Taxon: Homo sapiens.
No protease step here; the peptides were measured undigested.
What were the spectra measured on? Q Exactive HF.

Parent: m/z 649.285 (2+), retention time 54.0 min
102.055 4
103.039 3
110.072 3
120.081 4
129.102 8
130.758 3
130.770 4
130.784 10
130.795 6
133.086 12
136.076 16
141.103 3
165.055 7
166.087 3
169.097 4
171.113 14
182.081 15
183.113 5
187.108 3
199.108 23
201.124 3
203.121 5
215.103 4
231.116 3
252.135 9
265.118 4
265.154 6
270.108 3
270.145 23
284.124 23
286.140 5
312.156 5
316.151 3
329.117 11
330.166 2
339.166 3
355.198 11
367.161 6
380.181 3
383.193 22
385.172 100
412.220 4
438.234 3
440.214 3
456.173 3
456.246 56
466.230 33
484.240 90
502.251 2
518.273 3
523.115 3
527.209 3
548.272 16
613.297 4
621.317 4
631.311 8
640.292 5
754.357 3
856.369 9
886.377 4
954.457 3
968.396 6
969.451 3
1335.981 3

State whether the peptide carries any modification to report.
Yes. Mods: oxidation on M11.

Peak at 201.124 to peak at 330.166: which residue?
Taking the difference yields 129.042, in agreement with glutamate (E), residue mass 129.043.

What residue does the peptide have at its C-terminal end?
Y (tyrosine).

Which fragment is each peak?
182.081 y1; 329.117 y2; 968.396 y9; 201.124 b2; 330.166 b3; 484.240 b5; 856.369 b9; 969.451 b10; 265.118 y2-CH4SO; 183.113 b2-H2O; 312.156 b3-H2O; 466.230 b5-H2O; 456.246 a5; 270.108 PGD internal; 284.124 EPG internal; 456.173 PGDGE internal; 527.209 PGDGEA internal; 102.055 immonium E; 136.076 immonium Y

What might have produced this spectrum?
LSEPGDGEALM(+15.99)Y (prob. 99%)

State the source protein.
Cyclic AMP-responsive element-binding protein 3-like protein 2 (CREB3L2, Q70SY1), residues 21 to 32.

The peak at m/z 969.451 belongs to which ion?
The m/z 969.451 peak is b10, meaning the first 10 residues (LSEPGDGEAL), charge 1+.

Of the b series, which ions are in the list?
b2, b3, b5, b9 and b10.

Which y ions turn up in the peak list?
y1, y2 and y9.